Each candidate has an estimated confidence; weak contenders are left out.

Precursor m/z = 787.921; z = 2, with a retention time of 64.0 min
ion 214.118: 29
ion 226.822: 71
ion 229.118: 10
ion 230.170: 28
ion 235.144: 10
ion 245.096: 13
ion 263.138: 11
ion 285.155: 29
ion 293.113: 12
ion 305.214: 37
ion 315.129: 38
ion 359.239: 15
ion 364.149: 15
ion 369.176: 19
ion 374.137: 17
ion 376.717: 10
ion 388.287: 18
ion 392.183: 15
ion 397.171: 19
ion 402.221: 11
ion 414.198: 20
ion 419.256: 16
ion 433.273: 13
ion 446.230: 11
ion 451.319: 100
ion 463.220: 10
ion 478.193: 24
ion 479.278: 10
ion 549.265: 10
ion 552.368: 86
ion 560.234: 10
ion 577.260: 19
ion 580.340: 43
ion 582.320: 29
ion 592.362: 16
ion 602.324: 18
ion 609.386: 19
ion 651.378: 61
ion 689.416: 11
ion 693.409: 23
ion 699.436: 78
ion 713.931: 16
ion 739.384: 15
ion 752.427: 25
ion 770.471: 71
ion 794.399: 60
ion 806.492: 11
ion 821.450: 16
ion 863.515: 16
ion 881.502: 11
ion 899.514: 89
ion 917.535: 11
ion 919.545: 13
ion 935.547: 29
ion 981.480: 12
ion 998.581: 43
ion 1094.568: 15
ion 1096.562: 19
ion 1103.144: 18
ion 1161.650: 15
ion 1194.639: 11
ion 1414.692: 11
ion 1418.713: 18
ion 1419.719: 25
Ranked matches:
#1 VNAEYVEAFTK[TMTpro] 99%
Mods: a TMTpro tag on K11; Chemical formula: C66[13C]7H112N14[15N]2O22; Theoretical neutral mass: 1573.8313 Da; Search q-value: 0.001; Measured neutral mass: 1573.827 Da
Assignments:
* 214.12 = b2
* 285.16 = b3
* 305.21 = cleaved tag
* 315.13 = internal NAE
* 364.15 = internal AEY
* 392.18 = internal EYV
* 397.17 = b4-NH3
* 414.20 = b4
* 451.32 = y1
* 463.22 = internal AEYV
* 478.19 = internal NAEY
* 549.27 = a5
* 552.37 = y2
* 560.23 = b5-NH3
* 577.26 = b5
* 699.44 = y3
* 770.47 = y4
* 881.50 = y5-H2O
* 899.51 = y5
* 998.58 = y6
* 1161.65 = y7

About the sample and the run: The protein sample was treated with trypsin for digestion. Source instrument: Orbitrap Fusion Lumos.